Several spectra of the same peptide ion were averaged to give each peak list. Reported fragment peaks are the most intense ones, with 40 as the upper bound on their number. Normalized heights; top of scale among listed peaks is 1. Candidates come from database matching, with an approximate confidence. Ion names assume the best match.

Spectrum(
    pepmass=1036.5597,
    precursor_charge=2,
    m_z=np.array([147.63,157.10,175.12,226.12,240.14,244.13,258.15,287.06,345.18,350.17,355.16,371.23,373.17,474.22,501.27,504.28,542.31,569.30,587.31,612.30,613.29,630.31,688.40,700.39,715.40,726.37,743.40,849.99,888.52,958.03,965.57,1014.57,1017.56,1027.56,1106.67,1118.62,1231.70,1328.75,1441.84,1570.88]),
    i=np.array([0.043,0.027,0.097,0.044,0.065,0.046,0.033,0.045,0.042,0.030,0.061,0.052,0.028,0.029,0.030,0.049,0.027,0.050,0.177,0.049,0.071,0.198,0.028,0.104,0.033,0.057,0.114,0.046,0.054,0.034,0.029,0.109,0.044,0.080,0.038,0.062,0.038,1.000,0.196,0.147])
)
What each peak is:
* 1328.75 = y12
* 1441.84 = y13
* 1570.88 = y14
* 175.12 = y1
* 1027.56 = parent-H2O++
* 613.29 = b5-H2O
* 240.14 = int(KE-H2O)
* 1118.62 = y10
* 726.37 = b6-H2O
* 888.52 = y8
* 371.23 = int(KEL)
* 504.28 = y4
* 849.99 = y15++
* 1017.56 = y9
* 1231.70 = y11
* 258.15 = int(KE)
* 688.40 = y6
Interpretation: LSE(co2)KELPLTESLALTIDR
Posterior probability: 99%
Calculated monoisotopic mass: 2071.1049 Da; Cleavages seen: 11 of 17

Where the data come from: Origin (species): Escherichia coli. Fragmentation | HCD.